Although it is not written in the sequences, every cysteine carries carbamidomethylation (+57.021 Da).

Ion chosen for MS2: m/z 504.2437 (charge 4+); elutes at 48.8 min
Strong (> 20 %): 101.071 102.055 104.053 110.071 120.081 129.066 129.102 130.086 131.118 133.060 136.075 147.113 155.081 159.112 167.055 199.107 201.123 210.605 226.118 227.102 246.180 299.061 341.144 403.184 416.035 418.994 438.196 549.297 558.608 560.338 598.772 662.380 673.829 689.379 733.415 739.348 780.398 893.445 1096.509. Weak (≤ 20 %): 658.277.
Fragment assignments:
y1: 147.113
y2: 246.180
y5: 560.338
y6: 689.379
y9: 1096.509
y11++: 673.829
y12++: 739.348
y14+++: 558.608
b2: 155.081
b3: 226.118
b4: 341.144
b5: 438.196
b8++: 403.184
b11++: 598.772
y1-H2O: 129.102
y1-NH3: 130.086
internal GA-CO: 101.071
internal GA: 129.066
imm. E: 102.055
imm. M: 104.053
imm. H: 110.071
imm. Y: 136.075
Ranked matches:
#1 PGADPVMHLYDEEGKEVK, probability 99%
Formula: C88H136N22O30S | Monoisotopic mass: 2012.9513 Da | Mass error: -2.8 ppm | Bonds covered: 13 of 17 | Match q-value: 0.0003 | From protein: Glutamic acid-rich protein-like (LOC116308865, A0A6P8J654) | Measured neutral mass: 2012.946 Da | Order not fixed by the main ion series: P1-G2, Y10-D11, G14-E16

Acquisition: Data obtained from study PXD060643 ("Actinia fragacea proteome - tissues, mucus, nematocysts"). The origin of the sample is Actinia fragacea. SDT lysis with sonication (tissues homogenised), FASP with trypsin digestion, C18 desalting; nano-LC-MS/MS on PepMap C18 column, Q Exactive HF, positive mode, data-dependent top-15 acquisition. Conditions of this sample: extract: SDT buffer protein extract, trypsin digest. The proteins were cleaved with trypsin. MS instrument: Q Exactive HF | fragmentation: HCD.